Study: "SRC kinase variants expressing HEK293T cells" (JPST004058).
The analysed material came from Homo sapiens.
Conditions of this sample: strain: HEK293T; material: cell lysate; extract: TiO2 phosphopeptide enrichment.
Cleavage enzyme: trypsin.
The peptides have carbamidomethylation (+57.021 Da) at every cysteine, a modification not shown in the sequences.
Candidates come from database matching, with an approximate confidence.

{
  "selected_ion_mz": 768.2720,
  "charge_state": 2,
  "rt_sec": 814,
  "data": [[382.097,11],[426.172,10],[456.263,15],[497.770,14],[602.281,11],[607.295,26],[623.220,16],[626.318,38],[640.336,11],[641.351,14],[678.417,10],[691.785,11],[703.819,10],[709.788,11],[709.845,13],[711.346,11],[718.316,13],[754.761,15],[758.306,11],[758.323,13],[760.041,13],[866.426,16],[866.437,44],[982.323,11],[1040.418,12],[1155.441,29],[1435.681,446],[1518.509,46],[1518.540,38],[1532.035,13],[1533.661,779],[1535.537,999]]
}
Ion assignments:
  607.30 y5
  1040.42 y9
  1155.44 y10 +D
  1535.54 precursor
Candidate sequences:
1) HY(ph)DCGESGNNFR	90%
Modified residues: phosphorylation on Y2 | Monoisotopic mass: 1534.5297 Da | Mass error: -0.1 ppm | Explained intensity: 39% | Bond coverage: 3 of 11 | Precursor neutral mass: 1534.529 Da | Order taken from the database: H1-Y2, C4-S7, G8-R12